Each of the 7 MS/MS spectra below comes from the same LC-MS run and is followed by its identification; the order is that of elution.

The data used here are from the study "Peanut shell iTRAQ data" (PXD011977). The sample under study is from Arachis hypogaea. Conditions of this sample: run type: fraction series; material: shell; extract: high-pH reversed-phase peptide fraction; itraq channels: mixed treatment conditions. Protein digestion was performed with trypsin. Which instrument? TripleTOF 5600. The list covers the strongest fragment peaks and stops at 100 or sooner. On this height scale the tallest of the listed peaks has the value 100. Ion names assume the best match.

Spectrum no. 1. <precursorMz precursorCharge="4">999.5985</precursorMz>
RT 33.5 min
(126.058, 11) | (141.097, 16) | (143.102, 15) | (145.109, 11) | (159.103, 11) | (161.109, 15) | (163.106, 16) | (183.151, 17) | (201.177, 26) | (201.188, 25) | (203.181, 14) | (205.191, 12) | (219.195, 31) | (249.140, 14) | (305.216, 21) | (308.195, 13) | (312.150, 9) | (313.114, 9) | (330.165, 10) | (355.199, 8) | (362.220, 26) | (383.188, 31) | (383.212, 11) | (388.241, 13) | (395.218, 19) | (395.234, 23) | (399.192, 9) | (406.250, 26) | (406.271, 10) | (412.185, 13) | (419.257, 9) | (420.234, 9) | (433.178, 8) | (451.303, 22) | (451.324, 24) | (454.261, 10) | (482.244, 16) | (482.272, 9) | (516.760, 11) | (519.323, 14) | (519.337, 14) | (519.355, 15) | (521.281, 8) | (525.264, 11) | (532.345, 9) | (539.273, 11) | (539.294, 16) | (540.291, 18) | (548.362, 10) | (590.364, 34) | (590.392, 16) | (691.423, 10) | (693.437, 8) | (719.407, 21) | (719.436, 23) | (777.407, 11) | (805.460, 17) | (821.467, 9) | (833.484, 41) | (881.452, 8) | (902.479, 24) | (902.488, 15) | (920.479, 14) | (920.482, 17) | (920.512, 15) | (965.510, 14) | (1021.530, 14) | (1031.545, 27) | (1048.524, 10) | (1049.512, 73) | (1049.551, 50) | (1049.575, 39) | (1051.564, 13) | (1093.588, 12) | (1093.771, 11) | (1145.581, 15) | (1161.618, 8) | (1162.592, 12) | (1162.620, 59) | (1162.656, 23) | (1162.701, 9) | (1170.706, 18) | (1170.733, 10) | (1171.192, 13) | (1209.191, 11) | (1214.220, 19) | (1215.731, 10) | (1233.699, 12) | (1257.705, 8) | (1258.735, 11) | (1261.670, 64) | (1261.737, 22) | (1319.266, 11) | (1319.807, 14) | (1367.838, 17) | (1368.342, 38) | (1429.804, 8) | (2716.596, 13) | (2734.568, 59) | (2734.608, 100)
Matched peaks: 451.32 is y1+ | 1093.77 is y4+ | 1170.71 is y15++ | 1214.22 is y16++ | 2734.61 is y19+ | 1367.84 is y19++ | 406.27 is b1+ | 519.34 is b2+ | 590.39 is b3+ | 719.44 is b4+ | 833.48 is b5+ | 920.51 is b6+ | 1049.55 is b7+ | 1162.62 is b8+ | 1261.67 is b9+ | 1319.81 is y6-NH3+ | 2716.60 is y19-H2O+ | 902.49 is b6-H2O+ | 1031.55 is b7-H2O+ | 1145.58 is b8-NH3+ | 355.20 is internal-LSPG | 395.23 is internal-PPLS | 412.19 is internal-PGQE | 305.22 is cleaved tag | 1368.34 is y19++ 13C
Best candidate: (+304.21)-TLAENSELVPPLSPGQEIIRPIENPIK(+304.21)K(+304.21) (90%)

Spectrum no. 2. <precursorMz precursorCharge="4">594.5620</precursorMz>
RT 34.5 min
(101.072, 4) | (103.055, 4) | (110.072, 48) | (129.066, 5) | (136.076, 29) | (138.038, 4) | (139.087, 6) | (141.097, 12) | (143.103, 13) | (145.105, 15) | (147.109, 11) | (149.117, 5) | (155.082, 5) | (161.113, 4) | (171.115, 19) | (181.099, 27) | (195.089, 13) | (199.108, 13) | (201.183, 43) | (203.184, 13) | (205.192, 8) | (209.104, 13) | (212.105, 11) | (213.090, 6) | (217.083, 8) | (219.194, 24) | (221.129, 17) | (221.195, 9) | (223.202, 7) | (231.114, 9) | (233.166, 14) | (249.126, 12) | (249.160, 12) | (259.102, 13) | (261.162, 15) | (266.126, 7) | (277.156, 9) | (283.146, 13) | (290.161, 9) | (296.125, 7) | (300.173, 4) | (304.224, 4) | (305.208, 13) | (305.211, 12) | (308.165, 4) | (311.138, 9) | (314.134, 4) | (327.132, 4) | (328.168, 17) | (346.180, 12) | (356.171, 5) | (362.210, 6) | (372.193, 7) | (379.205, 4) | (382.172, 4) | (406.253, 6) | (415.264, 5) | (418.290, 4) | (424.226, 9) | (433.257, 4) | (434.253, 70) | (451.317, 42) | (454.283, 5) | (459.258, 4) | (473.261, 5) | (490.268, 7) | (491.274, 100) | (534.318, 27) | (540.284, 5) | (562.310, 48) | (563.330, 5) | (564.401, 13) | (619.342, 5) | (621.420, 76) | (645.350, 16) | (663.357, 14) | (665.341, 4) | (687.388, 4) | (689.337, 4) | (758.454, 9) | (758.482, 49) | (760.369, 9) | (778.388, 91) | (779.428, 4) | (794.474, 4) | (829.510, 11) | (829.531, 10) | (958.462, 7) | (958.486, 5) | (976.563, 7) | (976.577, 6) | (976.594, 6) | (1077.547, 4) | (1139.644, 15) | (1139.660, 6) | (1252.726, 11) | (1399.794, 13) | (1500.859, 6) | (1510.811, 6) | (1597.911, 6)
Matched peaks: 451.32 is y1+ | 564.40 is y2+ | 621.42 is y3+ | 758.48 is y4+ | 829.51 is y5+ | 415.26 is y5++ | 976.59 is y6+ | 1139.64 is y7+ | 1252.73 is y8+ | 1399.79 is y9+ | 1500.86 is y10+ | 1597.91 is y11+ | 434.25 is b1+ | 491.27 is b2+ | 562.31 is b3+ | 663.36 is b4+ | 778.39 is b5+ | 473.26 is b2-H2O+ | 645.35 is b4-H2O+ | 760.37 is b5-H2O+ | 958.49 is b7-H2O+ | 406.25 is a1+ | 534.32 is a3+ | 101.07 is internal-GA-CO | 129.07 is internal-GA | 195.09 is internal-HG | 199.11 is internal-PT | 209.10 is internal-AH | 296.13 is internal-TDP-H2O | 311.14 is internal-YF | 314.13 is internal-TDP | 356.17 is internal-FAH | 379.21 is internal-AHGL | 382.17 is internal-YFA | 459.26 is internal-PTFL | 110.07 is imm H | 136.08 is imm Y | 305.21 is cleaved tag
Best candidate: (+304.21)-EGATDPTFLYFAHGLK(+304.21) (99%)

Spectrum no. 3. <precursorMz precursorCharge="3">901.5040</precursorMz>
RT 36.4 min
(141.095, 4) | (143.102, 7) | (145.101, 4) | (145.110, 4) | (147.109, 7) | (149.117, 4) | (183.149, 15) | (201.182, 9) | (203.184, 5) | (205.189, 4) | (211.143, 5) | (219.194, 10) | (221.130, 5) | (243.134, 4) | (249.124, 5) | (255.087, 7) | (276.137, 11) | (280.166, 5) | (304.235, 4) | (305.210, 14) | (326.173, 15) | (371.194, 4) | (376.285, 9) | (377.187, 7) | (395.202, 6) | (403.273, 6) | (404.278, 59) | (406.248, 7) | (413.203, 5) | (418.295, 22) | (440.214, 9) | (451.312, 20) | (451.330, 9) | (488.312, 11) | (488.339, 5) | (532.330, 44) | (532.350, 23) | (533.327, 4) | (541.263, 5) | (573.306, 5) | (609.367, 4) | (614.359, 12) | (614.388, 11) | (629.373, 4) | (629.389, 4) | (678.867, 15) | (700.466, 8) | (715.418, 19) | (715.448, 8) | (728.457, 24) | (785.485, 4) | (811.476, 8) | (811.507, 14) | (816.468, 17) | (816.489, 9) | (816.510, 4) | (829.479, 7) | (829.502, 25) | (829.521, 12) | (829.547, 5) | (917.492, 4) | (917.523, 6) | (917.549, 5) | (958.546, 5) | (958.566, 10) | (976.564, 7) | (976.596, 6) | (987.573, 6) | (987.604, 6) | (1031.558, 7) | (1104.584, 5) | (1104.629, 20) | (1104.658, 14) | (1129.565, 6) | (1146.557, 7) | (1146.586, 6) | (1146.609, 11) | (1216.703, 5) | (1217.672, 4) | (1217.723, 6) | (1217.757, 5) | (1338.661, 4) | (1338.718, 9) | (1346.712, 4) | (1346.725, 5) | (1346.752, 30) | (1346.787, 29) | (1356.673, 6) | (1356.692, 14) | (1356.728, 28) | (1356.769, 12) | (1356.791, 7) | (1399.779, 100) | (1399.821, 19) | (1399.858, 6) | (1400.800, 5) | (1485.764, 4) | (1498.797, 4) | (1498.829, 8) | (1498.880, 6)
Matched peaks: 451.31 is y1+ | 614.39 is y2+ | 715.42 is y3+ | 816.47 is y4+ | 917.52 is y5+ | 1031.56 is y6+ | 1146.59 is y7+ | 1356.73 is y9+ | 678.87 is y9++ | 1485.76 is y10+ | 418.30 is b1+ | 532.33 is b2+ | 629.39 is b3+ | 728.46 is b4+ | 829.50 is b5+ | 976.56 is b6+ | 1104.63 is b7+ | 1217.72 is b8+ | 1346.75 is b9+ | 1129.57 is y7-NH3+ | 1338.72 is y9-H2O+ | 811.51 is b5-H2O+ | 958.57 is b6-H2O+ | 700.47 is a4+ | 440.21 is internal-PIDN | 305.21 is cleaved tag
Best candidate: (+304.21)-INPVTFQLEPIDNTTTYK(+304.21) (99%)

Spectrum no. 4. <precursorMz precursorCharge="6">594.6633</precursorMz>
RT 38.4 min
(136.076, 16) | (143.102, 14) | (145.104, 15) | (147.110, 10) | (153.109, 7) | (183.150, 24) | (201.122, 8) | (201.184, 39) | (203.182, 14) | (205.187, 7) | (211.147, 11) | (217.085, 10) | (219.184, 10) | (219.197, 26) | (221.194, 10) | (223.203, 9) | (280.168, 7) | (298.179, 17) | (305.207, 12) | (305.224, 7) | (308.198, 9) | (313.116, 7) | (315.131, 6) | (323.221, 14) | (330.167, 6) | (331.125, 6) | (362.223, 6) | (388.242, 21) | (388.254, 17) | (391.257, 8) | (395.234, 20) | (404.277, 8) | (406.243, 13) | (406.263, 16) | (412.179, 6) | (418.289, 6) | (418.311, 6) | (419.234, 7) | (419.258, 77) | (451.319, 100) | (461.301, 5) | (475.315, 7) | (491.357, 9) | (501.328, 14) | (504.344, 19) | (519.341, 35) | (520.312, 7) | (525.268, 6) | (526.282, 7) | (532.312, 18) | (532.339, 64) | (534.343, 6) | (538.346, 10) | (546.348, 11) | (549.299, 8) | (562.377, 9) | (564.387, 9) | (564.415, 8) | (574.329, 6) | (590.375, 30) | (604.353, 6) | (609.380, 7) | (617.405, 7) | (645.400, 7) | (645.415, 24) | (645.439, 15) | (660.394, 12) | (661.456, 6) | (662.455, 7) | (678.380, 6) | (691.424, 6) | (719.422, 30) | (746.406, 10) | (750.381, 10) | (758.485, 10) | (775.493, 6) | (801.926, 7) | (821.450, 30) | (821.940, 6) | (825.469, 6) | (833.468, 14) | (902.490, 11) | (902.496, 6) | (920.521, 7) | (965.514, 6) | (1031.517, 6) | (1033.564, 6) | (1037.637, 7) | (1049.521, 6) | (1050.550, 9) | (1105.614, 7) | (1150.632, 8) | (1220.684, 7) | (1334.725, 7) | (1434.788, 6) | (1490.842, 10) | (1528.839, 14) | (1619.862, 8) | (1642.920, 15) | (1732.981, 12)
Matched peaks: 451.32 is y1+ | 661.46 is y3+ | 775.49 is y4+ | 388.25 is y4++ | 604.35 is y13+++ | 406.26 is b1+ | 519.34 is b2+ | 590.38 is b3+ | 719.42 is b4+ | 833.47 is b5+ | 1049.52 is b7+ | 758.49 is y4-NH3+ | 501.33 is b2-H2O+ | 902.49 is b6-H2O+ | 1031.52 is b7-H2O+ | 491.36 is a2+ | 562.38 is a3+ | 691.42 is a4+ | 308.20 is internal-PPL | 315.13 is internal-AEN | 330.17 is internal-SEL | 331.13 is internal-ENS | 412.18 is internal-PGQE | 525.27 is internal-PGQEI | 549.30 is internal-PPLSPG
Best candidate: (+304.21)-TLAENSELVPPLSPGQEIIRPIENPIK(+304.21) (90%)

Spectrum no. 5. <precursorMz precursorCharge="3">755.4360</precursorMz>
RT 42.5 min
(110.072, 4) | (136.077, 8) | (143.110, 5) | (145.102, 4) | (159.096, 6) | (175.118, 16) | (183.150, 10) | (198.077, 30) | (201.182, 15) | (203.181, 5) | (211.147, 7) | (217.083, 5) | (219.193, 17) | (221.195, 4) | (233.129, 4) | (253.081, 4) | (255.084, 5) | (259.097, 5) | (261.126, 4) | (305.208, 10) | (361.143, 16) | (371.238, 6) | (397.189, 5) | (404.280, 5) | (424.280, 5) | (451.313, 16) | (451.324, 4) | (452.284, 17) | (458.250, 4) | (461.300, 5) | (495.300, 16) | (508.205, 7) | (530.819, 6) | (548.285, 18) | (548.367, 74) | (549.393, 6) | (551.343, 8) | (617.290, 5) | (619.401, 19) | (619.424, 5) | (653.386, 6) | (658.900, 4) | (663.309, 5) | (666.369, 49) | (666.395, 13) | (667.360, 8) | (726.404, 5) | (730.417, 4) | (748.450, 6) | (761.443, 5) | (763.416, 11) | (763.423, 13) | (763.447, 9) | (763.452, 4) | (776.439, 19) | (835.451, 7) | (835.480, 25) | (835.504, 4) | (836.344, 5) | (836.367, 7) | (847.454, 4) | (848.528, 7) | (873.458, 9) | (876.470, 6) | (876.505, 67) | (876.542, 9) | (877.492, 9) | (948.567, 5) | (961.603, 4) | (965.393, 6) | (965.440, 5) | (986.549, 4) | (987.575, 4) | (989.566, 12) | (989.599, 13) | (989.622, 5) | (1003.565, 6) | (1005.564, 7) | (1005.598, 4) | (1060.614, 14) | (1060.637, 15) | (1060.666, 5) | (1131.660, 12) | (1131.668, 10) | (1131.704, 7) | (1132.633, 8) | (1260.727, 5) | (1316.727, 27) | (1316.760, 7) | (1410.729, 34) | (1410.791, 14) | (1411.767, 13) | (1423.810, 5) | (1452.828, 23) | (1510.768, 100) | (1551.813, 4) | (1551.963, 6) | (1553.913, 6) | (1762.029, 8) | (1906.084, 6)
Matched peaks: 451.31 is y1+ | 548.37 is y2+ | 619.40 is y3+ | 748.45 is y4+ | 835.48 is y5+ | 948.57 is y6+ | 1005.60 is y7+ | 452.28 is b1+ | 551.34 is b2+ | 666.37 is b3+ | 763.42 is b4+ | 876.51 is b5+ | 989.60 is b6+ | 1060.64 is b7+ | 1131.67 is b8+ | 1316.76 is b10+ | 987.58 is y7-H2O+ | 424.28 is a1+ | 961.60 is a6+
Best candidate: (+304.21)-FVDPLLAAQGLSEAPK(+304.21) (99%)

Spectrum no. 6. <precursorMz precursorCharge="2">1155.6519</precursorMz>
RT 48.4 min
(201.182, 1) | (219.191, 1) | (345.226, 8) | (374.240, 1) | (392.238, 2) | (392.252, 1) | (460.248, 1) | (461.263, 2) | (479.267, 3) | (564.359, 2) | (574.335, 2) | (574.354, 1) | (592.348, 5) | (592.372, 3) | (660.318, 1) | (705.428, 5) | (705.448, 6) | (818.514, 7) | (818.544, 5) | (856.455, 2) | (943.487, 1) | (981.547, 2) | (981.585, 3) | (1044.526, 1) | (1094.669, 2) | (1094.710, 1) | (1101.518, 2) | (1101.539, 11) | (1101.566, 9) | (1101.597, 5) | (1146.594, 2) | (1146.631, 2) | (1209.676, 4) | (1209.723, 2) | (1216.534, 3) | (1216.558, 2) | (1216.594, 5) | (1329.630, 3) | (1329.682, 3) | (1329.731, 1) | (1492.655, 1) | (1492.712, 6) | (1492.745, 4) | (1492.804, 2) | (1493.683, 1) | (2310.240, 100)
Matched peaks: 345.23 is y3+ | 460.25 is y4+ | 660.32 is y6+ | 856.46 is y8+ | 943.49 is y9+ | 1044.53 is y10+ | 1101.57 is y11+ | 1216.59 is y12+ | 1329.68 is y13+ | 1492.71 is y14+ | 392.24 is b1+ | 592.37 is b3+ | 705.45 is b4+ | 818.51 is b5+ | 981.59 is b6+ | 1094.67 is b7+ | 1209.72 is b8+ | 461.26 is b2-H2O+ | 574.35 is b3-H2O+ | 564.36 is a3+ | 1146.63 is precursor-H2O++ | 2310.24 is precursor+
Best candidate: (+304.21)-SSLLLYIDGTSPVAEDIGR (99%)

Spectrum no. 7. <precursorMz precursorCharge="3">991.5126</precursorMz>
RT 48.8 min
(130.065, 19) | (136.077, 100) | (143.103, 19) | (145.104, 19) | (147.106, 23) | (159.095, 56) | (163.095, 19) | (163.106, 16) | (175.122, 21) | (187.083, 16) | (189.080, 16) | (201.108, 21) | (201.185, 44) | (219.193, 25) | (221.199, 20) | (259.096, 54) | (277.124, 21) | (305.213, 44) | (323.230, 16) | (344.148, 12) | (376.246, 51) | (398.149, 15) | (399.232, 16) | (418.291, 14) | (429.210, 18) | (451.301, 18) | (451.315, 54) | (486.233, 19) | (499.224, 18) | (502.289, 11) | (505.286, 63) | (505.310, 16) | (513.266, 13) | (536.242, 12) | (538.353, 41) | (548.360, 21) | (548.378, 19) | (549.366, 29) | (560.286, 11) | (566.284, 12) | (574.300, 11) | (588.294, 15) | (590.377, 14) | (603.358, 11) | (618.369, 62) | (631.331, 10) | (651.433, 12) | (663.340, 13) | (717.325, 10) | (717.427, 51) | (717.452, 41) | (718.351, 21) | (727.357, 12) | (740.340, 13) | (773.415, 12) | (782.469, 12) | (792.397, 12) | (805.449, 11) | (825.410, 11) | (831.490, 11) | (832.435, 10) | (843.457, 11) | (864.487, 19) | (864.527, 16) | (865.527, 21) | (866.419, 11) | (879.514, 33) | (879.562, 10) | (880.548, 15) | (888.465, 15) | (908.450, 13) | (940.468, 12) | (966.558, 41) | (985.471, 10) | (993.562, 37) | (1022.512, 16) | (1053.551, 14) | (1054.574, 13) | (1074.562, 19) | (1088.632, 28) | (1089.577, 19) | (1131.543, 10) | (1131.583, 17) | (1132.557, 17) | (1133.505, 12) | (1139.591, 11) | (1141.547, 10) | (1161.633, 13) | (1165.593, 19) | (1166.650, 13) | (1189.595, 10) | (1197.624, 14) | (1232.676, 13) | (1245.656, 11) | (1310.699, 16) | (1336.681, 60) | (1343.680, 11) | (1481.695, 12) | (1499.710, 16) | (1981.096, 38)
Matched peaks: 451.32 is y1+ | 538.35 is y2+ | 651.43 is y3+ | 782.47 is y4+ | 879.51 is y5+ | 966.56 is y6+ | 1310.70 is y9+ | 866.42 is y21+++ | 376.25 is b1+ | 505.29 is b2+ | 618.37 is b3+ | 717.45 is b4+ | 864.53 is b5+ | 993.56 is b6+ | 1165.59 is b8+ | 1336.68 is b11+ | 1499.71 is b12+ | 1481.70 is b12-H2O+ | 590.38 is a3+ | 136.08 is imm Y | 305.21 is cleaved tag
Best candidate: (+304.21)-AEIVFEGDGGGYYAWSSPMLSK(+304.21) (99%)